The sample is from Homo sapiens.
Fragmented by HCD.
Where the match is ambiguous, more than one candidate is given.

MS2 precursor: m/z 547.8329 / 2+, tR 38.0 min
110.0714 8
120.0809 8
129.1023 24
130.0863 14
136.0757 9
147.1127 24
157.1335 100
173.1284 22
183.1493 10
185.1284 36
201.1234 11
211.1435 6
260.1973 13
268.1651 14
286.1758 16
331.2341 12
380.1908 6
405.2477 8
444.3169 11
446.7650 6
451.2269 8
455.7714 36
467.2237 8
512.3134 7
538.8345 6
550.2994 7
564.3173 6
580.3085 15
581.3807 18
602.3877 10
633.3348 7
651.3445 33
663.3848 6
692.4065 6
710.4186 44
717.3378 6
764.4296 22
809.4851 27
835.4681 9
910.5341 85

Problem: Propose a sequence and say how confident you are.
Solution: AITVEHLAIK
How sure: almost certain, 99%
Other contenders: none

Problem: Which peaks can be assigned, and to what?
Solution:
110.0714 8 H immonium
120.0809 8 n/a
129.1023 24 y1-H2O
130.0863 14 y1-NH3
136.0757 9 n/a
147.1127 24 y1
157.1335 100 a2
173.1284 22 TV-CO internal
183.1493 10 n/a
185.1284 36 b2
201.1234 11 TV internal
211.1435 6 n/a
260.1973 13 y2
268.1651 14 b3-H2O
286.1758 16 b3
331.2341 12 y3
380.1908 6 EHL internal
405.2477 8 y7^2
444.3169 11 y4
446.7650 6 y8-H2O^2
451.2269 8 EHLA internal
455.7714 36 y8^2
467.2237 8 TVEH internal
512.3134 7 y9^2
538.8345 6 n/a
550.2994 7 n/a
564.3173 6 n/a
580.3085 15 n/a
581.3807 18 y5
602.3877 10 n/a
633.3348 7 b6-H2O
651.3445 33 b6
663.3848 6 n/a
692.4065 6 y6-H2O
710.4186 44 y6
717.3378 6 n/a
764.4296 22 b7
809.4851 27 y7
835.4681 9 b8
910.5341 85 y8

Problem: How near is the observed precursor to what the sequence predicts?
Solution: With a calculated m/z of 547.8320, the error comes to +1.6 ppm.

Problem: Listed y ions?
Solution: y1, y2, y3, y4, y5, y6, y7, y8 and y9.

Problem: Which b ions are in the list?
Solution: b2, b3, b6, b7 and b8.